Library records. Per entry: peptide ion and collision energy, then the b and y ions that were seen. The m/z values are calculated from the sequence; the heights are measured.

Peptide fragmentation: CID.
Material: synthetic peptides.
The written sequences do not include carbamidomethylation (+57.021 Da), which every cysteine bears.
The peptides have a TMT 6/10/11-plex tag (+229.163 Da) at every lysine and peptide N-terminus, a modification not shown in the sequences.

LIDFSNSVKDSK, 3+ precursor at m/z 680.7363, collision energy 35
343.2543  14 = b1
376.2757  4 = y1
456.3383  8 = b2
463.3078  53 = y2
468.2999  11 = y4 2+
517.8342  7 = y5 2+
561.3502  11 = y6 2+
571.3653  60 = b3
578.3347  10 = y3
618.3716  6 = y7 2+
661.8876  11 = y8 2+
718.4337  7 = b4
731.9371  14 = b9 2+
735.4219  100 = y9 2+
789.4506  53 = b10 2+
792.9353  19 = y10 2+
805.4657  4 = b5
832.9666  3 = b11 2+
849.4774  28 = y11 2+
919.5087  3 = b6
935.5926  8 = y4
1006.5406  3 = b7
1105.6091  2 = b8
1235.7360  2 = y7

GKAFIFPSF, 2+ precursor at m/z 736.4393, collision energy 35
253.1183  3 = y2
350.1711  17 = y3
431.7812  28 = b4 2+
488.3232  58 = b5 2+
497.2395  11 = y4
561.8574  100 = b6 2+
610.3235  6 = y5
644.4496  6 = b2
653.8998  24 = b8 2+
715.4867  3 = b3
862.5551  11 = b4
975.6392  30 = b5
1122.7075  50 = b6

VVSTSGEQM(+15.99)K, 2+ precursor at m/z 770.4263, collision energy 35
329.2386  49 = b1
376.2757  28 = y1
428.3070  41 = b2
462.7365  2 = y6 2+
513.2604  15 = y7 2+
515.3391  15 = b3
523.3112  10 = y2
556.7764  3 = y8 2+
606.3106  4 = y9 2+
616.3867  11 = b4
651.3697  64 = y3
703.4188  13 = b5
760.4402  100 = b6
780.4123  11 = y4
837.4338  14 = y5
889.4828  40 = b7
924.4658  26 = y6
1017.5414  14 = b8
1025.5134  12 = y7
1112.5455  52 = y8
1164.5768  15 = b9
1211.6139  32 = y9

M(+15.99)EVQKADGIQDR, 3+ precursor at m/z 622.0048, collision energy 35
588.3100  100 = y5
638.8522  100 = b7 2+
679.8831  14 = y10 2+
845.4478  71 = b11 2+

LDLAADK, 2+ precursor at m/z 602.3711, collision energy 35
343.2543  14 = b1
376.2757  100 = y1
458.2812  89 = b2
491.3027  13 = y2
562.3398  19 = y3
571.3653  35 = b3
633.3769  24 = y4
642.4024  20 = b4
713.4395  12 = b5
746.4610  67 = y5
828.4664  86 = b6
861.4879  32 = y6